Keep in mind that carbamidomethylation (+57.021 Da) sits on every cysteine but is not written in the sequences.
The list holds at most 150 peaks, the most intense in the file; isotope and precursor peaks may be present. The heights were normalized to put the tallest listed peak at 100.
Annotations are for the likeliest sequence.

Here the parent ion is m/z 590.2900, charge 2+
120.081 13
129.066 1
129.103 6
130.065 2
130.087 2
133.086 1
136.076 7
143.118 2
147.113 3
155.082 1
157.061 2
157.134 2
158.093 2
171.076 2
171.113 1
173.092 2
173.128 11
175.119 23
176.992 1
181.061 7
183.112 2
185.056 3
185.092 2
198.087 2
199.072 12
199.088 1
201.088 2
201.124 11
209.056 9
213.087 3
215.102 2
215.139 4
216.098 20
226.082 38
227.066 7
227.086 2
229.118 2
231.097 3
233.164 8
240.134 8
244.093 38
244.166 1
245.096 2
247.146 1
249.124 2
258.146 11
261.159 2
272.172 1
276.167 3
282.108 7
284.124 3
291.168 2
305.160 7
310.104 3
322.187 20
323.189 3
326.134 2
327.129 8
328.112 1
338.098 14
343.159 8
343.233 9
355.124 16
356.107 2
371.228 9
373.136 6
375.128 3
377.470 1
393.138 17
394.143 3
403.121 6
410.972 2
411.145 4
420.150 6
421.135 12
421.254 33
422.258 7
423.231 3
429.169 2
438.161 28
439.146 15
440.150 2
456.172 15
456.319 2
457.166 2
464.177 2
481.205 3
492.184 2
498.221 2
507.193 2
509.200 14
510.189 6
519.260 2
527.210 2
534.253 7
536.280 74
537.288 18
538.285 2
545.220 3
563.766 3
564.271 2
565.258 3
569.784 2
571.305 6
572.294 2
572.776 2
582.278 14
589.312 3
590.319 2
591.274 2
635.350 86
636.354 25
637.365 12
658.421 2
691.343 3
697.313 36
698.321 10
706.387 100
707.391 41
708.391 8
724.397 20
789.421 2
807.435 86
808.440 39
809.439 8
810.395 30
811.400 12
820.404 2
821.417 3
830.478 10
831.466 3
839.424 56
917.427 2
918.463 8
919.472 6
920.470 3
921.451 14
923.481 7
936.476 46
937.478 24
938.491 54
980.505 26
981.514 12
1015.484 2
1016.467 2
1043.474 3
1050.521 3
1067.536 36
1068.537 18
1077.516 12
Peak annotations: immonium F (120.08), internal AV-28 (143.12), internal TA-18 (155.08), y1-17 (158.09), internal AV (171.11), internal TA (173.09), y1 (175.12), internal Q(deam)T-18 (213.09), internal VD (215.10), a2 (216.10), b2-18 (226.08), b2-17 (227.07), b2-18 M+1 (227.09), internal Q(deam)T (231.10), b2 (244.09), b2 M+1 (245.10), y2-17 (305.16), y2 (322.19), y2 M+1 (323.19), b3-18 (355.12), b3-17 (356.11), b3 (373.14), y3 (421.25), y3 M+1 (422.26), b4-18 (456.17), y4-17 (519.26), b5-18 (527.21), y4 (536.28), y4 M+1 (537.29), b5 (545.22), y5 (635.35), y5 M+1 (636.35), y6 (706.39), y6 M+1 (707.39), y6 M+2 (708.39), y7-18 (789.42), y7 (807.44), y7 M+1 (808.44), y7 M+2 (809.44), y8-18 (918.46), y8-18 M+1 (919.47), y8-18 M+2 (920.47), y8 (936.48), y8 M+1 (937.48), y9 (1050.52)
Peptide: ENQ(deam)TAVDVFR
Confidence in the match: 0.90
Modified residues: deamidation on Q3 | Calculated mass: 1178.5568 Da | Precursor error: +7.4 ppm | Bond coverage: 9 of 9 | Species: Homo sapiens | Measured neutral mass: 1178.565 Da | Stretches of unproven order: none

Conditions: organism=Homo sapiens. Sample conditions: run type: fraction series; strain: HEK293; material: cells; fraction: 06. Enzymatic digestion was performed using trypsin. Fragmentation = HCD.